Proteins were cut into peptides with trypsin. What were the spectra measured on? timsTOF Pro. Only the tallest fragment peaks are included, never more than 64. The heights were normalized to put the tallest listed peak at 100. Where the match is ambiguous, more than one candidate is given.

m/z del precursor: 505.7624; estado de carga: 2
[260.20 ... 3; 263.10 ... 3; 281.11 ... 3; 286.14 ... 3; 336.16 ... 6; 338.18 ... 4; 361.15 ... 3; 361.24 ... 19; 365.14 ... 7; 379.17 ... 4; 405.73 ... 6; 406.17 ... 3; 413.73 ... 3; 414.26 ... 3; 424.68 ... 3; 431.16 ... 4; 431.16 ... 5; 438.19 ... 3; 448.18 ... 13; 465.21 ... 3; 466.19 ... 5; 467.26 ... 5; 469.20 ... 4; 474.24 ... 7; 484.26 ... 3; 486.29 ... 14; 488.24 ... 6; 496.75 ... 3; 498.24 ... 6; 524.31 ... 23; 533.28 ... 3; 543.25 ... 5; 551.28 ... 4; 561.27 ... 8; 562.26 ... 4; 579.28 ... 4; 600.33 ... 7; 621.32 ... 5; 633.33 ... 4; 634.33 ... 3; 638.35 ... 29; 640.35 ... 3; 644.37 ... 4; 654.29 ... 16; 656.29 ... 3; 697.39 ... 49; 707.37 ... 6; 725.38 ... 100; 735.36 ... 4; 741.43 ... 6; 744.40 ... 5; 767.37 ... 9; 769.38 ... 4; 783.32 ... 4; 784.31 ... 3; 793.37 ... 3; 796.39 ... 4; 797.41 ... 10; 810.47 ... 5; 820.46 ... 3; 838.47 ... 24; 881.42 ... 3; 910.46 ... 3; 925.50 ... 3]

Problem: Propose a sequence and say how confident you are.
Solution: GDLSNYTLK (confidence 99%)

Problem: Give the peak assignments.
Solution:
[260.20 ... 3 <y2>; 263.10 ... 3 <?>; 281.11 ... 3 <?>; 286.14 ... 3 <b3>; 336.16 ... 6 <?>; 338.18 ... 4 <?>; 361.15 ... 3 <?>; 361.24 ... 19 <y3>; 365.14 ... 7 <int(SNY)>; 379.17 ... 4 <?>; 405.73 ... 6 <?>; 406.17 ... 3 <?>; 413.73 ... 3 <?>; 414.26 ... 3 <?>; 424.68 ... 3 <?>; 431.16 ... 4 <?>; 431.16 ... 5 <?>; 438.19 ... 3 <?>; 448.18 ... 13 <?>; 465.21 ... 3 <?>; 466.19 ... 5 <int(SNYT)>; 467.26 ... 5 <?>; 469.20 ... 4 <b5-H2O>; 474.24 ... 7 <?>; 484.26 ... 3 <?>; 486.29 ... 14 <?>; 488.24 ... 6 <?>; 496.75 ... 3 <p-H2O 2+>; 498.24 ... 6 <?>; 524.31 ... 23 <y4>; 533.28 ... 3 <?>; 543.25 ... 5 <?>; 551.28 ... 4 <?>; 561.27 ... 8 <?>; 562.26 ... 4 <?>; 579.28 ... 4 <?>; 600.33 ... 7 <?>; 621.32 ... 5 <y5-NH3>; 633.33 ... 4 <?>; 634.33 ... 3 <?>; 638.35 ... 29 <y5>; 640.35 ... 3 <?>; 644.37 ... 4 <?>; 654.29 ... 16 <?>; 656.29 ... 3 <?>; 697.39 ... 49 <?>; 707.37 ... 6 <y6-H2O>; 725.38 ... 100 <y6>; 735.36 ... 4 <?>; 741.43 ... 6 <?>; 744.40 ... 5 <?>; 767.37 ... 9 <?>; 769.38 ... 4 <?>; 783.32 ... 4 <?>; 784.31 ... 3 <?>; 793.37 ... 3 <?>; 796.39 ... 4 <?>; 797.41 ... 10 <?>; 810.47 ... 5 <?>; 820.46 ... 3 <y7-H2O>; 838.47 ... 24 <y7>; 881.42 ... 3 <?>; 910.46 ... 3 <?>; 925.50 ... 3 <?>]